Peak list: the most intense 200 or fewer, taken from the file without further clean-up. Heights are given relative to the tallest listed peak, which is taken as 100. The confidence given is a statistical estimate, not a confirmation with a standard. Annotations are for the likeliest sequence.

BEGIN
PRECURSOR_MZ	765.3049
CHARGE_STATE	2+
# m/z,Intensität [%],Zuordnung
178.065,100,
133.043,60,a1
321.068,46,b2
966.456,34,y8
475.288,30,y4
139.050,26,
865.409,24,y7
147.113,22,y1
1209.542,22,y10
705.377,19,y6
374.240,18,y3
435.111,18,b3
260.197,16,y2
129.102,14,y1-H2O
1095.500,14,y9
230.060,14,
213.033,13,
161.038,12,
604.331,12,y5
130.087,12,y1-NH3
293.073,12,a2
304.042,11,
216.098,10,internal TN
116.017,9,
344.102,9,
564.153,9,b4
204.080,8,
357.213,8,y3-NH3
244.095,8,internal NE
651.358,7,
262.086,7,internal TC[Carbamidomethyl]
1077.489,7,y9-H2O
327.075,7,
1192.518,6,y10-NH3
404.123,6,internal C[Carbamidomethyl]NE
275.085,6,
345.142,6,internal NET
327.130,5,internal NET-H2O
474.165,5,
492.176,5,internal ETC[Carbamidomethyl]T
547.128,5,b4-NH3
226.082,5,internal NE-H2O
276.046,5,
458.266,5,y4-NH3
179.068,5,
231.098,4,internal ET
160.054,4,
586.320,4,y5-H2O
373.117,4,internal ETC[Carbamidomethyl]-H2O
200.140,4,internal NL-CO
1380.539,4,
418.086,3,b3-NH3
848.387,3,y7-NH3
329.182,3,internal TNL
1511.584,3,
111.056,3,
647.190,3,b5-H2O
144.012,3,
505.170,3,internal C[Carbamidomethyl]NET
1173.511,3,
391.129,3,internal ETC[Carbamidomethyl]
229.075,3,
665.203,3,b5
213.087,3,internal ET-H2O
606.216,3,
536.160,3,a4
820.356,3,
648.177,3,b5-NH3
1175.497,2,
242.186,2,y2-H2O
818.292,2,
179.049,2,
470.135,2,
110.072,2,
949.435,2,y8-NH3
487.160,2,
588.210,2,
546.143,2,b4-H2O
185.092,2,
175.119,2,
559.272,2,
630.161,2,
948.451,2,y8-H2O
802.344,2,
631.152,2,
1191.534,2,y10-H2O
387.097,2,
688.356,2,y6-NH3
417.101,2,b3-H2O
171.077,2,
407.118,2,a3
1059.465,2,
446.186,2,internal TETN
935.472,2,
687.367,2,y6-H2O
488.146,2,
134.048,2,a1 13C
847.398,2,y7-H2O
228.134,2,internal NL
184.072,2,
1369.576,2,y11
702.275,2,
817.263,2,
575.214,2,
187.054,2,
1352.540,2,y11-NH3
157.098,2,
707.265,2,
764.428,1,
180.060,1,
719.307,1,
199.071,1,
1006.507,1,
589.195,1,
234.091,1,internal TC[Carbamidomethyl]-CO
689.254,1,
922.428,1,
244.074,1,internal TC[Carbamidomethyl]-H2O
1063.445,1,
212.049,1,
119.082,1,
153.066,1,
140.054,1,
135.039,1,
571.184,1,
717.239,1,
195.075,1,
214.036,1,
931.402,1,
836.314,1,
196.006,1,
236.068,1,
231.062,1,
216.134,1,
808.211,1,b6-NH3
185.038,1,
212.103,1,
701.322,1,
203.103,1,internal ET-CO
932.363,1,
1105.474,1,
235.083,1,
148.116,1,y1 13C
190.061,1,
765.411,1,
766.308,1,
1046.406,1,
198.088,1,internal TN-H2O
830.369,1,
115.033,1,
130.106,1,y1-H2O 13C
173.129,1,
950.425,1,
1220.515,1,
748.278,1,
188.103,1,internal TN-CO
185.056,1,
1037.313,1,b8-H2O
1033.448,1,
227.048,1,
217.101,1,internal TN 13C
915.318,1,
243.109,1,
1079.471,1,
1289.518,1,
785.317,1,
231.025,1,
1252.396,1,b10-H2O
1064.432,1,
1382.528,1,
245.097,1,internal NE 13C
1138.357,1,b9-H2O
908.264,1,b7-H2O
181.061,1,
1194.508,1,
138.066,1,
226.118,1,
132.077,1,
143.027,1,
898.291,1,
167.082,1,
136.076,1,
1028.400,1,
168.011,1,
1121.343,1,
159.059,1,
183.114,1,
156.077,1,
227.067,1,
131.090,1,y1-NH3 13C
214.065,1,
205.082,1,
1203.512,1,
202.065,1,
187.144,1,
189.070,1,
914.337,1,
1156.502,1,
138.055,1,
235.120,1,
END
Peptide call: C[Carbamidomethyl]C[Carbamidomethyl]NETC[Carbamidomethyl]TETNLK
P(correct): 99%
Modifications: carbamidomethylation on C1, carbamidomethylation on C2 and carbamidomethylation on C6; Elemental formula: C57H96N18O25S3; Theoretical neutral mass: 1528.5956 Da; Matched intensity: 59%; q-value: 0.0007; Precursor neutral mass: 1528.595 Da

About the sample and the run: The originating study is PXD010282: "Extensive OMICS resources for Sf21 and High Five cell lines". Species listed for the study: Spodoptera frugiperda and Trichoplusia ni. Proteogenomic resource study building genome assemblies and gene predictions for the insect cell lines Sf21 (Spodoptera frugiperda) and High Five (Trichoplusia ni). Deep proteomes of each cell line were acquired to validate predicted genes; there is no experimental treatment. Conditions of this sample: strain: Sf21; material: cells; extract: tryptic peptides, high pH reversed-phase prefractionated; method: MaxQuant Andromeda peak list, HCD FTMS. The proteins were cleaved with trypsin. The peak lists were processed by MaxQuant, which moves fragments of known charge to their 1+ m/z.